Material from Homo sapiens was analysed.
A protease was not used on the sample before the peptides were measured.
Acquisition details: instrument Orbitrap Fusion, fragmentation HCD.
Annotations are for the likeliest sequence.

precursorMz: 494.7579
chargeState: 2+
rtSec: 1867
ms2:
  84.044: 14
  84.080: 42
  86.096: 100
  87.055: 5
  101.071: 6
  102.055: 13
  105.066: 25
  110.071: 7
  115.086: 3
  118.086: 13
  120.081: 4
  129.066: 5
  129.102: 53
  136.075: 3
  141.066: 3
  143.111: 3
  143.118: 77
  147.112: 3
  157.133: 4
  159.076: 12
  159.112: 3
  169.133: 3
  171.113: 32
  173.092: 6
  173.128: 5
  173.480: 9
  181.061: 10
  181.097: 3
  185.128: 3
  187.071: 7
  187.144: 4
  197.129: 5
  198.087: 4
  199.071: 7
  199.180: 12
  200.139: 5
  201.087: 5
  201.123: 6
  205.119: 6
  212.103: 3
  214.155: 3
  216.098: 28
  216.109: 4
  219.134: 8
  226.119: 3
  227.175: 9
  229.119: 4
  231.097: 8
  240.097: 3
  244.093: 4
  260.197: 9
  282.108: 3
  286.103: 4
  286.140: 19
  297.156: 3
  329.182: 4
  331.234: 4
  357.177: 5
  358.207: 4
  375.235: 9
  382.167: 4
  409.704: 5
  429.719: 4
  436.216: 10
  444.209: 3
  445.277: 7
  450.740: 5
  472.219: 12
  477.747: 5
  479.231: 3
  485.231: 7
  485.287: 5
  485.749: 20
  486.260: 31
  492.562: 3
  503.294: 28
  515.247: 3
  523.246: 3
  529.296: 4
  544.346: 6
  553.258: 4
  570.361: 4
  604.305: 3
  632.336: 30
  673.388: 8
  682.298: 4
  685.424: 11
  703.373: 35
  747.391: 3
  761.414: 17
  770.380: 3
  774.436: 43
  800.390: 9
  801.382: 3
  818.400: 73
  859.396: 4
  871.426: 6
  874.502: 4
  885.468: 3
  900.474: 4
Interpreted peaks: imm. E-H2O at 84.044, imm. L/I at 86.096, imm. Q at 101.071, imm. E at 102.055, y1 at 118.086, a2 at 143.118, DA-CO internal at 159.076, b2 at 171.113, AE-CO internal at 173.092, DA internal at 187.071, AE internal at 201.087, y2-H2O at 201.123, y2 at 219.134, LD internal at 229.119, b3 at 286.140, a4 at 329.182, b4 at 357.177, y3-NH3 at 358.207, y3 at 375.235, y7(2+) at 409.704, b8(2+) at 436.216, y4-H2O at 485.287, parent-H2O(2+) at 485.749, y4 at 503.294, y5 at 632.336, y6 at 703.373, b7 at 770.380, y7-H2O at 800.390, y7 at 818.400, b8 at 871.426
Top hit: GLDAEQRTV
Conf.: very high
Calculated monoisotopic mass: 987.4985 Da; Precursor error: +2.8 ppm; Matched intensity: 51%; Backbone bonds with an ion: 7 of 8; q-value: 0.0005; Source protein: Cortexin-1 (CTXN1, P60606); Location: 23-31